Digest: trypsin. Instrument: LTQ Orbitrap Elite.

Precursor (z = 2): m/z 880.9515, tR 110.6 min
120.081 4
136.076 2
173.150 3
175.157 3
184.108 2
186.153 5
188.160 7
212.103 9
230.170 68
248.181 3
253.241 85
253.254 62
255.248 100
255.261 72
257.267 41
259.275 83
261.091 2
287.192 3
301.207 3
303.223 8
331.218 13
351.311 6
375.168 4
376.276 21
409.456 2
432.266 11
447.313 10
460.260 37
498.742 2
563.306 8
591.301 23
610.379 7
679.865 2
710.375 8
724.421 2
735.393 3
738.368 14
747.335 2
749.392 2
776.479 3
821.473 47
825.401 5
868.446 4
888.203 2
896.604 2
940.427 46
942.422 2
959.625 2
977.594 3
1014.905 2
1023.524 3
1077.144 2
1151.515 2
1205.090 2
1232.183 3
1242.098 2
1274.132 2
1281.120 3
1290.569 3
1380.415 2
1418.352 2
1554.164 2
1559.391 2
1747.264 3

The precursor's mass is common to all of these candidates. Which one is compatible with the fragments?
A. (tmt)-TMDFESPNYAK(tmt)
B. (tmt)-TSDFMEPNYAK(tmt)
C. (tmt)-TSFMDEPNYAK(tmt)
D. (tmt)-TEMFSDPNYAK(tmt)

D, namely (tmt)-TEMFSDPNYAK(tmt).

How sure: 99%
Peak assignments:
120.081  Imm-F
136.076  Imm-Y
230.170  whole tag
303.223  a1
331.218  b1
375.168  int. PNY
376.276  y1
432.266  a2
447.313  y2
460.260  b2
563.306  a3
591.301  b3
610.379  y3
710.375  a4
724.421  y4
738.368  b4
821.473  y5
825.401  b5
940.427  b6
1023.524  y7
1151.515  b8